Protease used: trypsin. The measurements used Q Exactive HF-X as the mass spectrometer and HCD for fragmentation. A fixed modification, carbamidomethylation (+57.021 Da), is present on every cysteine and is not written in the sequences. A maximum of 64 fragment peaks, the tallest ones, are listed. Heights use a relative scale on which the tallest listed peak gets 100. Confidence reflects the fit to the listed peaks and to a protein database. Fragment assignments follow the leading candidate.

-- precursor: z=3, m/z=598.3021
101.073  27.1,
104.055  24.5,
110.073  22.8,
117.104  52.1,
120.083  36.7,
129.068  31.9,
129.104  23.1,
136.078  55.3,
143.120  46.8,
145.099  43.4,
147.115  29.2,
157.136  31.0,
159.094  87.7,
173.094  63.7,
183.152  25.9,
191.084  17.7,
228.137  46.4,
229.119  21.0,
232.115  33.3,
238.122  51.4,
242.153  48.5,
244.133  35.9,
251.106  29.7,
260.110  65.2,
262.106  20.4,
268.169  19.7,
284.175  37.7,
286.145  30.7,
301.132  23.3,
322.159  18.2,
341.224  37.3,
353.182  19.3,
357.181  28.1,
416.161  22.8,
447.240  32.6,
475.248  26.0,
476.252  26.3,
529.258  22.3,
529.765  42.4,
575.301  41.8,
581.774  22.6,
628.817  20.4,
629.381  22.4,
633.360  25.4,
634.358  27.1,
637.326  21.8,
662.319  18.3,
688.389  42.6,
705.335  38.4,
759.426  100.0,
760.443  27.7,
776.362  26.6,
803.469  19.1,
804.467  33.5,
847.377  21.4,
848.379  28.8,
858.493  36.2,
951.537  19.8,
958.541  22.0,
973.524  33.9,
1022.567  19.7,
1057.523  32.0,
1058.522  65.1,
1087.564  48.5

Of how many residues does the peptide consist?
15 amino acid residues.

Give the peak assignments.
101.07  a2
110.07  H immonium
129.07  b2
129.10  y1-H2O
136.08  Y immonium
147.12  y1
159.09  W immonium
242.15  b3
284.18  y2
286.15  internal-GLD
357.18  b4
416.16  internal-WND
447.24  y3
575.30  y4
628.82  y10-NH3 2+
637.33  y10 2+
688.39  y5
759.43  y6
858.49  y7
973.52  y8
1087.56  y9

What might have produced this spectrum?
AGLDYWNDVAIQYHK
Certainty: very high
Competing matches: -

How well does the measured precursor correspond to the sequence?
Since the calculated m/z is 598.2933, the error works out to +14.7 ppm.

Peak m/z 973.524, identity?
Assignment for m/z 973.524: y8, i.e. the last 8 residues (DVAIQYHK), charge 1+.

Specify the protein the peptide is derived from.
Putative tRNA (cytidine(34)-2'-O)-methyltransferase (trmL, A0A4R9CJE0, Carnobacterium divergens), residues 48 to 62.